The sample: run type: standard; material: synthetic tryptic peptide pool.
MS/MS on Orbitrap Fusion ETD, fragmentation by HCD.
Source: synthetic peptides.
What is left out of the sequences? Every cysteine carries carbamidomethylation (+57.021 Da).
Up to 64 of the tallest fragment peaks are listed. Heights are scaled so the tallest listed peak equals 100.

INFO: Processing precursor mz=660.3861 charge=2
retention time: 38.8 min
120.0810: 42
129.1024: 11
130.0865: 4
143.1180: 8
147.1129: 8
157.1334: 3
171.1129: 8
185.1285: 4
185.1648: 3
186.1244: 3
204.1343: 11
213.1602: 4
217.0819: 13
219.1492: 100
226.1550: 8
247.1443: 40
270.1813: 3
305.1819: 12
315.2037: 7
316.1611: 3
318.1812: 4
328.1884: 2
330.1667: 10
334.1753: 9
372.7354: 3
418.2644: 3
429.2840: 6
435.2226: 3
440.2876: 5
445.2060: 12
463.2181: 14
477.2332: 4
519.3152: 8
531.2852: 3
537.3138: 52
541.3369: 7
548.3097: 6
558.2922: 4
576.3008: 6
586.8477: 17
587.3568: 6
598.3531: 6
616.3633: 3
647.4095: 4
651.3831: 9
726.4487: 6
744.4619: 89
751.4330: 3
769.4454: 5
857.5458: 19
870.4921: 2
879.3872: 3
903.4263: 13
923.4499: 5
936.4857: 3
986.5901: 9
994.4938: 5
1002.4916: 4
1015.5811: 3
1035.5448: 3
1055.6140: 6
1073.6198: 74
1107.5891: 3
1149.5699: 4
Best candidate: FVSELPKTITGK
P(correct): 99%
Modifications: none
Calculated monoisotopic mass: 1318.7497 Da
Precursor error: +6.1 ppm
Matched intensity: 86%
Bond coverage: 11 of 11
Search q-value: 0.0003
Precursor neutral mass: 1318.758 Da
Peptide ends: one end was not made by the enzyme
Stretches of unproven order: none
Interpreted peaks:
immonium F	120.0810
y(1)-H2O	129.1024
y(1)-NH3	130.0865
y(1)	147.1129
y(2)-H2O	186.1244
y(2)	204.1343
internal SE	217.0819
a(2)	219.1492
internal PK	226.1550
b(2)	247.1443
y(3)	305.1819
y(6)-H2O^2	315.2037
internal SEL	330.1667
b(3)	334.1753
y(7)^2	372.7354
y(4)	418.2644
a(4)	435.2226
internal LPKT	440.2876
b(4)-H2O	445.2060
b(4)	463.2181
y(5)	519.3152
y(10)^2	537.3138
internal PKTIT	541.3369
a(5)	548.3097
b(5)-H2O	558.2922
b(5)	576.3008
y(11)^2	586.8477
y(11)^2 13C	587.3568
internal PKTITG	598.3531
y(6)	647.4095
prec-H2O^2	651.3831
y(7)-H2O	726.4487
y(7)	744.4619
y(8)	857.5458
y(9)	986.5901
b(9)	1015.5811
y(10)-H2O	1055.6140
y(10)	1073.6198